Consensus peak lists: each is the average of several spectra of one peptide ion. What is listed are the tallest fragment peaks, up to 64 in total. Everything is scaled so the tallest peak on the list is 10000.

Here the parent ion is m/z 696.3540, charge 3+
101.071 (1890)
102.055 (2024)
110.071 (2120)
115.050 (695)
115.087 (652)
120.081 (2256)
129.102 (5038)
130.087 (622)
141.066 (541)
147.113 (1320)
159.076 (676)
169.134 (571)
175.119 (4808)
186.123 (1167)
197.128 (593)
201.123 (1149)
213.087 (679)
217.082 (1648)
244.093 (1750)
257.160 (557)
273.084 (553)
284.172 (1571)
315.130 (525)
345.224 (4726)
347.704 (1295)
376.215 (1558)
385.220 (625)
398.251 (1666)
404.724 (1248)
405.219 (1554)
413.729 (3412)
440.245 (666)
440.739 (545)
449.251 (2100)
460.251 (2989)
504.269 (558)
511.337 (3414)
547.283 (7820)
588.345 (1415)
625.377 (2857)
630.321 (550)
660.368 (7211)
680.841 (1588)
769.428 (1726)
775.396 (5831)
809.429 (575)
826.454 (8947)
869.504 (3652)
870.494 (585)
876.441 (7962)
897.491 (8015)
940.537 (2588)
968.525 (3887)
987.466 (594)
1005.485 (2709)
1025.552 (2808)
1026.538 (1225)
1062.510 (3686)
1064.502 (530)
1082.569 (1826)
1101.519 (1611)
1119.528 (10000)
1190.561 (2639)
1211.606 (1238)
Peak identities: 175.119 = y1 +R, 345.224 = y3 +AV, 460.251 = y4 +D, 547.283 = y5 +S, 660.368 = y6 +L, 775.396 = y7 +D, 876.441 = y8 +T, 1005.485 = y9 +E, 1062.510 = y10 +G, 1119.528 = y11 +G, 1190.561 = y12 +A, 398.251 = b4, 511.337 = b5 +I, 625.377 = b6 +N, 769.428 = b8 +SG, 385.220 = b8^2, 826.454 = b9 +G, 413.729 = b9^2, 897.491 = b10 +A, 449.251 = b10^2, 968.525 = b11 +A, 1025.552 = b12 +G, 1082.569 = b13 +G, 1211.606 = b14 +E, 257.160 = y2-NH3, 987.466 = y9-H2O, 1101.519 = y11-H2O, 347.704 = b7-H2O^2, 376.215 = b8-H2O^2, 809.429 = b9-NH3, 404.724 = b9-H2O^2, 405.219 = b9-NH3^2, 440.245 = b10-H2O^2, 440.739 = b10-NH3^2, 504.269 = b12-H2O^2, 869.504 = a10, 940.537 = a11, 115.050 = GG internal, 201.123 = LS internal, 217.082 = TD internal, 244.093 = GGE internal, 315.130 = AGGE internal, 102.055 = Imm-E, 870.494 = a10 isotope
ID: RAGLINSGGAAGGETDLSDAVR
Posterior probability: 0.99
Other candidates: none close
Chemical formula: C84H143N29O33
Monoisotopic mass: 2086.0403 Da
Protein: Fructose-bisphosphate aldolase class 1 (fbaB, P0A991)
Protein's organism: Escherichia coli
Order taken from the database: R1-L4, S7-G8, A20-V21

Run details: Biological source: Escherichia coli. Ion dissociation was performed by HCD.